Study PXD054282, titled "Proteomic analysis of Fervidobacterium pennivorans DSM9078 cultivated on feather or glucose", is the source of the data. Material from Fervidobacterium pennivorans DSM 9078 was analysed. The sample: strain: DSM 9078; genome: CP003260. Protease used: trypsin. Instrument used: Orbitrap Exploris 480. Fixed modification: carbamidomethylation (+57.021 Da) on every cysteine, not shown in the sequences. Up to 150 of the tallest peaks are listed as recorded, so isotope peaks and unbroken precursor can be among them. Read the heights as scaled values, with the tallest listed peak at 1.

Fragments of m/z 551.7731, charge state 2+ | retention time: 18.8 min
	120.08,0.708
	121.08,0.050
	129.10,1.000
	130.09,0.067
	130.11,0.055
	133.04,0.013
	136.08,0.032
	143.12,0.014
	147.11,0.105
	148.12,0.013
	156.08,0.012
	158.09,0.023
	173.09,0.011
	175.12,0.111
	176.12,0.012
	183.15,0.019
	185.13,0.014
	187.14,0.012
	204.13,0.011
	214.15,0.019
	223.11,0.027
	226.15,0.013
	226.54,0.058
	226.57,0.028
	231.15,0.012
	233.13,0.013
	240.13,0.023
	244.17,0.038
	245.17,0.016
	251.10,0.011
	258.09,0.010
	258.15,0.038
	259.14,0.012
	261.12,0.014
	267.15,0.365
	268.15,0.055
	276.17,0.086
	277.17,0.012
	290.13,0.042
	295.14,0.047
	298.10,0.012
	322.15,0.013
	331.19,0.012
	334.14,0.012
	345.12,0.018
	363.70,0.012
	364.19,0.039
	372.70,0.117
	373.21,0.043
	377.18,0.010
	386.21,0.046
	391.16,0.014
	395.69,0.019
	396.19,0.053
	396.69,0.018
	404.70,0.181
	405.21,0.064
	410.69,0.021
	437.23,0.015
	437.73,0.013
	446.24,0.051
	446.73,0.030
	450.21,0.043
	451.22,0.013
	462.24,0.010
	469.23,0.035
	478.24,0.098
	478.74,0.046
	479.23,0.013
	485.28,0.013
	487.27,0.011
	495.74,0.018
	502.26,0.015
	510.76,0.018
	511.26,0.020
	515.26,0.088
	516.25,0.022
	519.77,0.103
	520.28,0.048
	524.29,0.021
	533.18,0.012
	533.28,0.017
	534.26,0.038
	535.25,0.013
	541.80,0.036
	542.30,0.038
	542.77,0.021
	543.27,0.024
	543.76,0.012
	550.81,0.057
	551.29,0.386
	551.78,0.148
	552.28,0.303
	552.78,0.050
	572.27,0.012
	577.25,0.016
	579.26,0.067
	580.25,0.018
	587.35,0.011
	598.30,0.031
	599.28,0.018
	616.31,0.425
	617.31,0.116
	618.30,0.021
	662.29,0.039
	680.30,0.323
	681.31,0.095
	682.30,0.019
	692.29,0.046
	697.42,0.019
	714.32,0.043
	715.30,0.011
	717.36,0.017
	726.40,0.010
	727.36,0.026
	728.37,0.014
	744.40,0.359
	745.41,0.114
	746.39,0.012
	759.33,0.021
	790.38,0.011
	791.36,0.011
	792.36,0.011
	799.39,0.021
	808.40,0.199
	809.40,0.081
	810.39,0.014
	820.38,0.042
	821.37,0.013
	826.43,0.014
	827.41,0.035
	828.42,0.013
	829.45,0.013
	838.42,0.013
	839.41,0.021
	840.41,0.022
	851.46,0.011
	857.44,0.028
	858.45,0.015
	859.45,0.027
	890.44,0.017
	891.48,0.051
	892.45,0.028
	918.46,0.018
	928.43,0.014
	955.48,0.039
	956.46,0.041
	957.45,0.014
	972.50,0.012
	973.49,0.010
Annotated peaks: imm(F) 120.08, imm(F) 13C 121.08, y1-NH3 158.09, y1 175.12, y1 13C 176.12, a2 267.15, a2 13C 268.15, y4++ 290.13, b2 295.14, y2 322.15, y6-CH4SO++ 372.70, y6-CH4SO++ 13C 373.21, y3-CH4SO 386.21, y6-H2O++ 395.69, y6-NH3++ 396.19, y6++ 404.70, y6++ 13C 405.21, y7-CH4SO++ 446.24, y3 450.21, y7-H2O++ 469.23, y7++ 478.24, y7++ 13C 478.74, y4-CH4SO 515.26, parent-CH4SO++ 519.77, parent-CH4SO++ 13C 520.28, b4 524.29, parent-H2O++ 542.77, parent-NH3++ 543.27, parent-NH3++ 13C 543.76, y4 579.26, y5-CH4SO 616.31, y5-CH4SO 13C 617.31, y5-H2O 662.29, y5 680.30, y5 13C 681.31, y6-CH4SO 744.40, y6-CH4SO 13C 745.41, y6 808.40, y6 13C 809.40, y7-CH4SO 891.48, b7 928.43
Ranking:
* FFKTEQM[+15.9949]R	0.99
Formula: C49H75N13O14S | Error: +3.6 ppm | Bond coverage: 7 of 7 | Organism: Fervidobacterium pennivorans | Measured neutral mass: 1101.532 Da | Residues the ladder does not order: none